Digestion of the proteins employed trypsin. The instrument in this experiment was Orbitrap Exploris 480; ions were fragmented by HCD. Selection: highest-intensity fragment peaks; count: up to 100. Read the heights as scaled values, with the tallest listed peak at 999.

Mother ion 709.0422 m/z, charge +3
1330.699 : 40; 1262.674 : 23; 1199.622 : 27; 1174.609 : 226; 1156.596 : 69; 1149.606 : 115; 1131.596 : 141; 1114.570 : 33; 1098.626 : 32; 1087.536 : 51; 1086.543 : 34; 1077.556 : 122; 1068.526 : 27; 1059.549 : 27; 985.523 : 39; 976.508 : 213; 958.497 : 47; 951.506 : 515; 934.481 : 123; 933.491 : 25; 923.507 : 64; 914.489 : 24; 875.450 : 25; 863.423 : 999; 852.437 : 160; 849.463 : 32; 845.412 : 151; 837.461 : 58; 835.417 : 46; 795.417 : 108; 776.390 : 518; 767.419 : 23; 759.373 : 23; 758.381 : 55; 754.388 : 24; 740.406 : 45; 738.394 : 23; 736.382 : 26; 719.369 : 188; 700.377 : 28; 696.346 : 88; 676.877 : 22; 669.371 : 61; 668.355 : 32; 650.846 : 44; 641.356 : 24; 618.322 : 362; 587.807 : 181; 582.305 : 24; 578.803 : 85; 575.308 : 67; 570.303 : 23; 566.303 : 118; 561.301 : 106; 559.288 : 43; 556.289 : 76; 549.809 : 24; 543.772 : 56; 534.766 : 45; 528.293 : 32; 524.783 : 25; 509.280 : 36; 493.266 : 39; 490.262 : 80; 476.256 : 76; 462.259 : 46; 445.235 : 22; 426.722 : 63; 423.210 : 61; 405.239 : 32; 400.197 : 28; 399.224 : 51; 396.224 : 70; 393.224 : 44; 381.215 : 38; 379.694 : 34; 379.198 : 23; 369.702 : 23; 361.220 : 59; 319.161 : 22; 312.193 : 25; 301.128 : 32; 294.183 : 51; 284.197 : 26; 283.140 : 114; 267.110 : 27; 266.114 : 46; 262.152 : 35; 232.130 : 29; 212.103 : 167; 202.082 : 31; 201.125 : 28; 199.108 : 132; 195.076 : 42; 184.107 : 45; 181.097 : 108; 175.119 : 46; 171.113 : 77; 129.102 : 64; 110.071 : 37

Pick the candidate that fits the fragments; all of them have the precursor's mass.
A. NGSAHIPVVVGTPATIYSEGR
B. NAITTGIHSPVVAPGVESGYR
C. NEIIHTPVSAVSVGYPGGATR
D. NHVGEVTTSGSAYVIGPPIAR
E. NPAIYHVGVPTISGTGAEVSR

Answer E: NPAIYHVGVPTISGTGAEVSR.

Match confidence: 0.99
Ion assignments:
110.071,immonium H
171.113,int PT-CO
175.119,y1
181.097,int PT-H2O
184.107,a2
195.076,b2-NH3
199.108,int PT
201.125,int IS
212.103,b2
262.152,y2
266.114,b3-NH3
283.140,b3
294.183,int PTI-H2O
301.128,int YH
312.193,int PTI
361.220,y3
379.198,b4-NH3
379.694,y8-H2O++
393.224,int HVGV
396.224,b4
399.224,int PTIS
400.197,int YHV
423.210,y9-H2O++
426.722,b8++
476.256,b9++
490.262,y4
524.783,b10++
559.288,b5
561.301,y5
566.303,b11-H2O++
575.308,b11++
578.803,y12-H2O++
582.305,int PAIYH
587.807,y12++
618.322,y6
668.355,a6
696.346,b6
719.369,y7
758.381,y8-H2O
767.419,a7
776.390,y8
795.417,b7
835.417,b8-NH3
845.412,y9-H2O
852.437,b8
863.423,y9
923.507,a9
933.491,b9-H2O
934.481,b9-NH3
951.506,b9
958.497,y10-H2O
976.508,y10
1059.549,y11-H2O
1077.556,y11
1131.596,b11-H2O
1149.606,b11
1156.596,y12-H2O
1174.609,y12
1330.699,y14